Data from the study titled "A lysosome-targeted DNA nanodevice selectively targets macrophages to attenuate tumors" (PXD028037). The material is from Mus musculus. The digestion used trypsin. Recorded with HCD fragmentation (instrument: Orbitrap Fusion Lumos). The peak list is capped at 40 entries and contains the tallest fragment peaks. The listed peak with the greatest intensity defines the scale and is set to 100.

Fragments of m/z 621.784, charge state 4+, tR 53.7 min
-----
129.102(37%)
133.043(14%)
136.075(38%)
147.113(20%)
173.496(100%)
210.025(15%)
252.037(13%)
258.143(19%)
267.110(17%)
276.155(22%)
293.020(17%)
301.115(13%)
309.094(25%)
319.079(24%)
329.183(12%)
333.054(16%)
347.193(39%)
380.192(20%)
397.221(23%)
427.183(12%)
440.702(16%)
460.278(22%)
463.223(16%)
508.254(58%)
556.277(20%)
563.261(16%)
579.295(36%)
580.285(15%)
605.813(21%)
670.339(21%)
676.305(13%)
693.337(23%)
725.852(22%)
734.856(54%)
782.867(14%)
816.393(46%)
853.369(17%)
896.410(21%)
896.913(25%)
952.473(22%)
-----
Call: HELQANC[Carbamidomethyl]YEEVKDRC[Trioxidation]TLAEK
Conf.: likely
Competing matches: none in contention
Measured neutral mass: 2483.107 Da
Assignments:
m/z 147.113: y1
m/z 276.155: y2
m/z 347.193: y3
m/z 460.278: y4
m/z 556.277: y9++
m/z 605.813: y10++
m/z 670.339: y11++
m/z 734.856: y12++
m/z 816.393: y13++
m/z 896.410: y14++
m/z 267.110: b2
m/z 380.192: b3
m/z 508.254: b4
m/z 579.295: b5
m/z 693.337: b6
m/z 853.369: b7
m/z 427.183: b7++
m/z 129.102: y1-H2O
m/z 258.143: y2-H2O
m/z 329.183: y3-H2O
m/z 725.852: y12-H2O++
m/z 676.305: b6-NH3
m/z 133.043: imm. C(cam)
m/z 136.075: imm. Y
m/z 896.913: y14++ isotope